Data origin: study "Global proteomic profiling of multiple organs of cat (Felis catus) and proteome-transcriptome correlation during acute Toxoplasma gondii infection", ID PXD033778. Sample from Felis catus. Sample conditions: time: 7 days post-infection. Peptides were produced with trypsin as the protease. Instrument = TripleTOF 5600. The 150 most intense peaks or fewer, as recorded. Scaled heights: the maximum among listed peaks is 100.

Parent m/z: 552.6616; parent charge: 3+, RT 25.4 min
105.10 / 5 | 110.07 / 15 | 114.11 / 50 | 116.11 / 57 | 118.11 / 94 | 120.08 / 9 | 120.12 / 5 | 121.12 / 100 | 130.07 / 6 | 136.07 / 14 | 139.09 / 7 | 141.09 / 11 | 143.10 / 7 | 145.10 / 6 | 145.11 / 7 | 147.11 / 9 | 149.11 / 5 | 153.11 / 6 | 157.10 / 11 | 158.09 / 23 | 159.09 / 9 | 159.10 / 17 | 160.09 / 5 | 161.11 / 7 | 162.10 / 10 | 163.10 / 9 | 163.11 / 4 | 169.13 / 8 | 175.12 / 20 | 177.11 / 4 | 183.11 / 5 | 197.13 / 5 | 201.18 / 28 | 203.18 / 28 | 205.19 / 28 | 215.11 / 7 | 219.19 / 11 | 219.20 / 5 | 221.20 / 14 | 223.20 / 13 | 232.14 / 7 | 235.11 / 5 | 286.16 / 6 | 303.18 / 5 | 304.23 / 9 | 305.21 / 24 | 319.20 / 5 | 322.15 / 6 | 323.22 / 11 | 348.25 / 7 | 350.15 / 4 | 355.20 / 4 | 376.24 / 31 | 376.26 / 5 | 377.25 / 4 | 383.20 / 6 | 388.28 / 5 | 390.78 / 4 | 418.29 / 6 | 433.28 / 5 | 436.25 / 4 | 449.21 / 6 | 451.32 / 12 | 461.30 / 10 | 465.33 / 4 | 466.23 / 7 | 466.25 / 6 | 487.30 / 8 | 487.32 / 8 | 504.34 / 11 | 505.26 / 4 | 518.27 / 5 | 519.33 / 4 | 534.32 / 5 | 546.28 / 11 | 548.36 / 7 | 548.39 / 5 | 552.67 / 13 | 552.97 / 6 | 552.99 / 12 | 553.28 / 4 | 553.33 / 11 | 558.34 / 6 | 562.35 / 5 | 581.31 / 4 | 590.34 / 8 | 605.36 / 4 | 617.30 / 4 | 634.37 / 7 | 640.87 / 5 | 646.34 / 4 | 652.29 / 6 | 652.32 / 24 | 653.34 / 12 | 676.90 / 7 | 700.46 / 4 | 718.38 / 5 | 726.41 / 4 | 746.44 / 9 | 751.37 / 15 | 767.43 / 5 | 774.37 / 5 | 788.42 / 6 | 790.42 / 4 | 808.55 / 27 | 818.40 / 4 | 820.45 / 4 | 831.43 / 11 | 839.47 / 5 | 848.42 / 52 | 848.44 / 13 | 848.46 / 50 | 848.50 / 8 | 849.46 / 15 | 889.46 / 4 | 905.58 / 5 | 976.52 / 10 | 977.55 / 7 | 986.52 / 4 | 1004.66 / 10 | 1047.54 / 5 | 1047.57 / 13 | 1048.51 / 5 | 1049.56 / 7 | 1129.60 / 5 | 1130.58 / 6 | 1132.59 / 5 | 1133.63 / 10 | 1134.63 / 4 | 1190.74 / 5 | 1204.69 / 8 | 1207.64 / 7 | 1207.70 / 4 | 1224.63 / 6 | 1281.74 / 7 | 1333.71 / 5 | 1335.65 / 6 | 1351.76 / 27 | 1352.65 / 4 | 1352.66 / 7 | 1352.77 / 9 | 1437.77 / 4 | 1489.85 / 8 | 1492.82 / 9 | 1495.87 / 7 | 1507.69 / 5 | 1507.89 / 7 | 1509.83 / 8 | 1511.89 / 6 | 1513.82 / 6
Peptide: (itraq8)-AK(itraq8)PVWYAGR (prob. 0.99)
Formula: C64[13C]14H122N20[15N]2O17
Calculated mass: 1654.9769 Da
Share of listed intensity explained: 32%
Cleavages seen: 7 of 8
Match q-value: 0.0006
Protein: 2-oxoglutarate dehydrogenase complex component E1 (OGDH, A0ABI7XWC9)
Residues: 1172-1180
Measured neutral mass: 1654.963 Da
Residues the ladder does not order: P3-V4
Interpreted peaks: 114.11: tag reporter, 116.11: tag reporter, 118.11: tag reporter, 121.12: tag reporter, 136.07: Imm-Y, 175.12: y1, 215.11: y2-NH3, 232.14: y2, 286.16: y3-NH3, 303.18: y3, 305.21: tag ion, 348.25: a1, 449.21: y4-NH3, 466.25: y4, 552.67: prec+++, 640.87: y8++, 652.32: y5, 808.55: b2, 831.43: y7-NH3, 848.44: y7, 1004.66: b4, 1190.74: b5